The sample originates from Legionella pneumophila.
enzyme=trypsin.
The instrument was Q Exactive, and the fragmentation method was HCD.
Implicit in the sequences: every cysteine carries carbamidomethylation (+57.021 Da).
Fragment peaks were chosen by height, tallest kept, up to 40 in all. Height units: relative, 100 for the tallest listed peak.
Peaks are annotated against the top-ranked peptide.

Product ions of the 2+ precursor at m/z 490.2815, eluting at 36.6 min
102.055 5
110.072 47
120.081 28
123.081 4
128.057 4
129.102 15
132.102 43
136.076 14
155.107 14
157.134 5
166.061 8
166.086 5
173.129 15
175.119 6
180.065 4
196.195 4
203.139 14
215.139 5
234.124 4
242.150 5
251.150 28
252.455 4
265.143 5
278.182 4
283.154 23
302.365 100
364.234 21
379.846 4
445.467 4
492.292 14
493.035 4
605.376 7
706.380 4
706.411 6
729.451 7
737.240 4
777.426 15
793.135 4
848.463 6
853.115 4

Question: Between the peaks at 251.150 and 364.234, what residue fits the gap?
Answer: Gap: 113.084 | Match: leucine or isoleucine (L/I) | Residue mass: 113.084

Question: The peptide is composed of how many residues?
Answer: 9 residues long.

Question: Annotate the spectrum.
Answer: 132.102 -> y1 +L, 203.139 -> y2 +A, 251.150 -> b2 +IH, 364.234 -> b3 +I, 492.292 -> b4 +Q, 605.376 -> b5 +L, 777.426 -> b7 +GD, 848.463 -> b8 +A, 110.072 -> immonium H

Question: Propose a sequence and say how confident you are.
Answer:
* IHIQLGDAL | 99%

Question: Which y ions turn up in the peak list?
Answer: y1 and y2.

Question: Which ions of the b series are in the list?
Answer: b2, b3, b4, b5, b7 and b8.

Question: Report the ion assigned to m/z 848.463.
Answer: Ion: b8. m/z: 848.463. Corresponds to the first 8 residues (IHIQLGDA), charge 1+.